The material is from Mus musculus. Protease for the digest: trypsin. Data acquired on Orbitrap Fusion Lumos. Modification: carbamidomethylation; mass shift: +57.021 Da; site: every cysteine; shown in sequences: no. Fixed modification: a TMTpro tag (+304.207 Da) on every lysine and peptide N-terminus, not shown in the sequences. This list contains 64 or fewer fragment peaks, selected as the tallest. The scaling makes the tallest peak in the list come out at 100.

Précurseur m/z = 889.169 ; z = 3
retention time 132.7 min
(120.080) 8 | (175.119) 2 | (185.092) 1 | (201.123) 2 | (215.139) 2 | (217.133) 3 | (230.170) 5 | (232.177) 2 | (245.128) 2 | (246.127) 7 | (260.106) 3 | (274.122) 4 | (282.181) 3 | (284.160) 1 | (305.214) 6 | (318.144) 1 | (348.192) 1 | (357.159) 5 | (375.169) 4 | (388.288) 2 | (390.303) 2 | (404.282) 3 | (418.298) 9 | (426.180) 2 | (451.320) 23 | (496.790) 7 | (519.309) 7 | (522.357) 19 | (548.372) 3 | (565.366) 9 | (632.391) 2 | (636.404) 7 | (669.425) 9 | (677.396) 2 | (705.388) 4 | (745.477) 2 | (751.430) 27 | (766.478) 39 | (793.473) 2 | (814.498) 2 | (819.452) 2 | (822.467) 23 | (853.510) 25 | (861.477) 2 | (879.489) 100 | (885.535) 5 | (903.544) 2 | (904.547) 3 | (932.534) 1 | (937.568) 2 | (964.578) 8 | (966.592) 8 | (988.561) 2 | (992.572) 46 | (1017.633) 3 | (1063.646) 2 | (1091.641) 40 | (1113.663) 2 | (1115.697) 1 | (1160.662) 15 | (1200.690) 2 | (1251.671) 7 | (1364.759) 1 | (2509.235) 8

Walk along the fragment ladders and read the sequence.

The neutral mass of the precursor (m/z 889.169, 3+) is 2664.485 Da.

The y ions, taken from the C-terminus, build up from water plus a proton (19.018):
y1 451.320: +432.302 = K(+304.21)
y2 522.357: +71.037 = A
y3 669.425: +147.068 = F
y4 766.478: +97.053 = P
y5 853.510: +87.032 = S
y6 966.592: +113.082 = L/I
y7 1113.663: +147.071 = F
y8 1200.690: +87.027 = S
Subtract the last y ion from the whole peptide (MH+): 1464.80 = a gap of unknown composition

b series | from N-terminus | start H+ (1.007):
b1 418.298: +417.291 = L/I with the terminal +304.21
b2 565.366: +147.068 = F
b3 636.404: +71.038 = A
b4 751.430: +115.026 = D
b5 822.467: +71.037 = A
b6 879.489: +57.022 = G
b7 992.572: +113.083 = L/I
b8 1091.641: +99.069 = V
b9 1251.671: +160.030 = C(+57.02)
b10 1364.759: +113.088 = L/I

Between the cleavages of b 1364.759 and y 1200.690, by the precursor mass: 101.05 = T

Sequence matched: LFADAGLVCITSFISPFAK (theoretical mass 2664.485 Da). The ladders do not distinguish L from I.

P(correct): 0.99
Marked peaks:
* 879.489 = b6
* 992.572 = b7
* 1091.641 = b8
* 766.478 = y4
* 751.430 = b4
* 853.510 = y5
* 451.320 = y1
* 822.467 = b5
* 522.357 = y2
* 418.298 = b1
* 669.425 = y3
* 565.366 = b2
* 966.592 = y6
* 964.578 = a7
* 120.080 = immonium F
* 246.127 = internal-CI-CO
* 1251.671 = b9
* 636.404 = b3
* 305.214 = tag ion
* 357.159 = internal-CIT-H2O
* 274.122 = internal-CI
* 375.169 = internal-CIT
* 260.106 = internal-VC
* 217.133 = internal-PF-CO
* 390.303 = a1
* 861.477 = b6-H2O
* 1113.663 = y7
* 215.139 = internal-IT
* 1200.690 = y8
* 1063.646 = a8
* 245.128 = internal-PF
* 201.123 = internal-IS
* 348.192 = internal-SFI
* 185.092 = internal-SP
* 1364.759 = b10